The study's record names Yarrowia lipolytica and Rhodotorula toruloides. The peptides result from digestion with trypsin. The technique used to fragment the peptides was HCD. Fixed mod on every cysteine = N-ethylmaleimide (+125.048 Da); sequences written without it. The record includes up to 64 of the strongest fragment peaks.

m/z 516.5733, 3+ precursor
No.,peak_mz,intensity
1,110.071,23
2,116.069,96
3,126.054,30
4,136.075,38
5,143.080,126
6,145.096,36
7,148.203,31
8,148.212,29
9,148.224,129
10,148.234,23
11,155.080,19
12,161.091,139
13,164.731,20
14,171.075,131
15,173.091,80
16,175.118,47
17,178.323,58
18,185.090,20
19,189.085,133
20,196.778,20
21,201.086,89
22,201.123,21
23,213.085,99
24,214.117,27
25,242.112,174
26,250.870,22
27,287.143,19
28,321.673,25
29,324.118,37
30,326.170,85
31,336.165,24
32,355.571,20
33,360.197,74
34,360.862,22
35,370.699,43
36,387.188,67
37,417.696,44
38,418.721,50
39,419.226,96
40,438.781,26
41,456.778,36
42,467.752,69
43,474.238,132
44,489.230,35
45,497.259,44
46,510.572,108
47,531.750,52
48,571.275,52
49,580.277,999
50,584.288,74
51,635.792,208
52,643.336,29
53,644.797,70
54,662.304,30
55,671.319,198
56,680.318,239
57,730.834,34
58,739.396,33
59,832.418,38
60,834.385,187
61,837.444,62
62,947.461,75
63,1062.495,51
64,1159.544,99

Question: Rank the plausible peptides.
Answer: STAEPDLYSSHGQR [near certain, 99%]

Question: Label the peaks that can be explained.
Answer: 110.071: immonium H, 136.075: immonium Y, 145.096: int(TA-CO), 155.080: int(TA-H2O), 161.091: a2, 171.075: b2-H2O, 173.091: int(TA), 175.118: y1, 185.090: int(PD-CO), 189.085: b2, 201.086: int(AE), 213.085: int(PD), 242.112: b3-H2O, 326.170: int(PDL), 336.165: y6++, 360.197: y3, 417.696: y7++, 474.238: y8++, 489.230: int(PDLY), 497.259: y4, 510.572: p-H2O+++, 531.750: y9++, 571.275: y10-H2O++, 580.277: y10++, 584.288: y5, 635.792: y11-H2O++, 644.797: y11++, 671.319: y6, 680.318: y12++, 730.834: y13++, 834.385: y7, 947.461: y8, 1062.495: y9, 1159.544: y10

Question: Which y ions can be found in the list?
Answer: y1, y3, y4, y5, y6, y7, y8, y9, y10, y11, y12 and y13.